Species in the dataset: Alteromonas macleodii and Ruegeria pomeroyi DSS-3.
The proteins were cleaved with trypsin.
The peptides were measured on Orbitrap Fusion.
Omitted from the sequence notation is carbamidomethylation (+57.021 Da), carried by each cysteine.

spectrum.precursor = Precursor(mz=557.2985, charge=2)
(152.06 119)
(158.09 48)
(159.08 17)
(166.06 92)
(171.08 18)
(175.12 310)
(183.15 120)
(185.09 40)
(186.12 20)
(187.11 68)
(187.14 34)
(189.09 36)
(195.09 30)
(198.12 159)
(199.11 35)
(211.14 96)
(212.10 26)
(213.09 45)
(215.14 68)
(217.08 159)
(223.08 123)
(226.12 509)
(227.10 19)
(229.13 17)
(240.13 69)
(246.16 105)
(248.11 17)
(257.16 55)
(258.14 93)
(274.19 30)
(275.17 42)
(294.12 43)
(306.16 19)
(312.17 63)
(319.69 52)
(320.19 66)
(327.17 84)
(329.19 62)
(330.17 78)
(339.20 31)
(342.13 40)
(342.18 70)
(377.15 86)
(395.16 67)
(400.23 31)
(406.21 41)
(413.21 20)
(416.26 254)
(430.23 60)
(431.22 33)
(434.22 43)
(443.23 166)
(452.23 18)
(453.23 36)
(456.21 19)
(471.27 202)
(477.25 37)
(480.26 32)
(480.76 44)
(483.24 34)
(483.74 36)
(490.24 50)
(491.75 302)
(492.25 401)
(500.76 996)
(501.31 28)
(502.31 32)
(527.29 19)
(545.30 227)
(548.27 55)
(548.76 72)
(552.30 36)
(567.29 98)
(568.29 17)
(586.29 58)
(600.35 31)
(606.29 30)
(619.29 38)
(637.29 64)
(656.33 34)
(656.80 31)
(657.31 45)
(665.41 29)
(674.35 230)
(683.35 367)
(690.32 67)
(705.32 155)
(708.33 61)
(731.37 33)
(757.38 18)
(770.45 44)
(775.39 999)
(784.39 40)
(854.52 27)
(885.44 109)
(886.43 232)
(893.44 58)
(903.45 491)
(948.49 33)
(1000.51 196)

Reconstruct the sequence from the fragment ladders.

The uncharged mass of the precursor at m/z 557.2985 (2+) is 1112.582 Da.

The y series is read from the C-terminus and starts from water plus a proton (19.018):
y1 175.12: +156.10 = R
y2 246.16: +71.04 = A
y4 416.26: +170.10 = perhaps A + V, or G + L/I (order unknown)
y5 545.30: +129.04 = E
y6 674.35: +129.05 = E
y7 775.39: +101.04 = T
y8 903.45: +128.06 = Q
y9 1000.51: +97.06 = P
Gap from the last y ion to MH+: 113.08 = L/I

Stepping through the b ions from the N-terminus, beginning from a proton (1.007):
b2 211.14: +210.13 = perhaps L/I + P (order unknown)
b3 339.20: +128.06 = Q

Combined: LPQTEE(170.10 Da)AR. These steps give only the mass of each gap. L = Leu or Ile.

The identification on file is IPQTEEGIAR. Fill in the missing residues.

Gap 170.10 -> GI (170.106)
Calculated mass 1112.583 Da; observed 1112.582 Da.

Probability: 99%
Explained peaks:
175.12: y1+
246.16: y2+
416.26: y4+
545.30: y5+
674.35: y6+
775.39: y7+
903.45: y8+
452.23: y8++
1000.51: y9+
500.76: y9++
211.14: b2+
339.20: b3+
158.09: y1-NH3+
229.13: y2-NH3+
527.29: y5-H2O+
656.33: y6-H2O+
757.38: y7-H2O+
885.44: y8-H2O+
886.43: y8-NH3+
443.23: y8-H2O++
491.75: y9-H2O++
492.25: y9-NH3++
183.15: a2+
198.12: PQ-CO internal
226.12: PQ internal
327.17: PQT internal
456.21: PQTE internal